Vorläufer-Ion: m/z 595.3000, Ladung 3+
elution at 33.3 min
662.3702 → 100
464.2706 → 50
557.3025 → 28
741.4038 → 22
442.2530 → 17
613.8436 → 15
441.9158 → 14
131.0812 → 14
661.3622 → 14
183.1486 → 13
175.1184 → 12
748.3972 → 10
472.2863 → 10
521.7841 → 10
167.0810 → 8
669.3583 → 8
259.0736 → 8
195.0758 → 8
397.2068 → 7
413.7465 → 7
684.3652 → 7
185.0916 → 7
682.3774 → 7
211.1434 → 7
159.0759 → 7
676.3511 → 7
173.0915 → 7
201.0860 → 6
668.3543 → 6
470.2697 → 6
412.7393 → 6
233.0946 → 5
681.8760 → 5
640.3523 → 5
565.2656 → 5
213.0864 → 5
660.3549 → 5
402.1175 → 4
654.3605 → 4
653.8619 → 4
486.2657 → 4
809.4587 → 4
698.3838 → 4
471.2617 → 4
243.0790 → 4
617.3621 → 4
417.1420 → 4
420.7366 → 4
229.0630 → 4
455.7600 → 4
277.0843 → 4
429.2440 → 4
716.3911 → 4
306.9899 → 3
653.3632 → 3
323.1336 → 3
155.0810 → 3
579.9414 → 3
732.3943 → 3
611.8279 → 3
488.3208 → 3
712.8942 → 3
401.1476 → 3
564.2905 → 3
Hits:
- [+42.0106]-EMGTPLADTPTRPVTR [0.90]
Molecular formula: C75H126N22O26S; Calculated mass: 1782.8934 Da; Share of listed intensity explained: 57%; Bonds covered: 10 of 15; Species: Homo sapiens
Peak assignments: 131.0812 [GT-CO internal], 159.0759 [GT internal], 175.1184 [y1], 183.1486 [PL-CO internal], 211.1434 [PL internal], 397.2068 [PLAD internal], 413.7465 [y7++], 455.7600 [y8-NH3++], 464.2706 [y8++], 472.2863 [y4], 521.7841 [y9++], 557.3025 [y10++], 613.8436 [y11++], 653.3632 [y12-H2O++], 653.8619 [y12-NH3++], 654.3605 [y12-NH3++ isotope], 662.3702 [y12++], 712.8942 [y13++], 732.3943 [y14-H2O++], 741.4038 [y14++], 809.4587 [y7-NH3]

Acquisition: The sample under study is from Homo sapiens. Proteolysis: trypsin. Fragmentation used: HCD.